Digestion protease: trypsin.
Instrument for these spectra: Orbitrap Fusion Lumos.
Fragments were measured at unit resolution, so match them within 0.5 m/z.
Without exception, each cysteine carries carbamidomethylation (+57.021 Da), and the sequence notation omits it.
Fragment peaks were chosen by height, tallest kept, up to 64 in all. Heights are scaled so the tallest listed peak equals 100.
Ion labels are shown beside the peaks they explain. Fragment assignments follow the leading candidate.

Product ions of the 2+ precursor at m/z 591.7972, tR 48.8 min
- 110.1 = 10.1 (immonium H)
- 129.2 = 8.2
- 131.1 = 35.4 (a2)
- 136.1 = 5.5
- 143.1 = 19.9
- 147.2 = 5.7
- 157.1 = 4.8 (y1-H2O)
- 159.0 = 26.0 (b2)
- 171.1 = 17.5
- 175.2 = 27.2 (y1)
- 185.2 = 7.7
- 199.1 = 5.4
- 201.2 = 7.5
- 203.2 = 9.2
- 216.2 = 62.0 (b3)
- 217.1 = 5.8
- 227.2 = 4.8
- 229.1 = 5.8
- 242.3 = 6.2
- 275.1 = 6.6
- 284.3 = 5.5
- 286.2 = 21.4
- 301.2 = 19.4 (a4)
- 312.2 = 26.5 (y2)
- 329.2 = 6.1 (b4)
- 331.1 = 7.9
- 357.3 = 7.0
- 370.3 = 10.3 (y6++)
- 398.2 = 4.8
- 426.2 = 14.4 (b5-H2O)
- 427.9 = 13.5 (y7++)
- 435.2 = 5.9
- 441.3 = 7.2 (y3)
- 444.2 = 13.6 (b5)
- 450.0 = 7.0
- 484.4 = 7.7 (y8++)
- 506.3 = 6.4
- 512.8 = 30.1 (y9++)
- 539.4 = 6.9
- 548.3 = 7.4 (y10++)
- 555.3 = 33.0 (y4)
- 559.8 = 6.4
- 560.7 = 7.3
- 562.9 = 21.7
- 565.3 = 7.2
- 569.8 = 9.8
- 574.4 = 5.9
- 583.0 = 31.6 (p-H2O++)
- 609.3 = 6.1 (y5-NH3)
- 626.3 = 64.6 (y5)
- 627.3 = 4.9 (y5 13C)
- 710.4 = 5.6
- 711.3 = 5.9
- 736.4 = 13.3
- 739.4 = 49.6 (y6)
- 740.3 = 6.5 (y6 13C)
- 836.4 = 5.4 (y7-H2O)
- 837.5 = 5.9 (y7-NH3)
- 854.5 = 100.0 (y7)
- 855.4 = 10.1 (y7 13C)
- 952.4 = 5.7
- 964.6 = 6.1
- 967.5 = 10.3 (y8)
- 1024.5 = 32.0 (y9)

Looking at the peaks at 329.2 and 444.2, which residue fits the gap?
The gap equals 115.0 and corresponds to aspartate (D), which has a residue mass of 115.0.

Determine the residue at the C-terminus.
Arginine [R].

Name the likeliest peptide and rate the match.
SAGLDLANEHR (confidence 99%)

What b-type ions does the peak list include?
b2, b3, b4 and b5.

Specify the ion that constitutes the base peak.
m/z 854.5 is assigned as y7, that is, the last 7 residues (DLANEHR), charge 1+.

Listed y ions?
y1, y2, y3, y4, y5, y6, y7, y8, y9 and y10.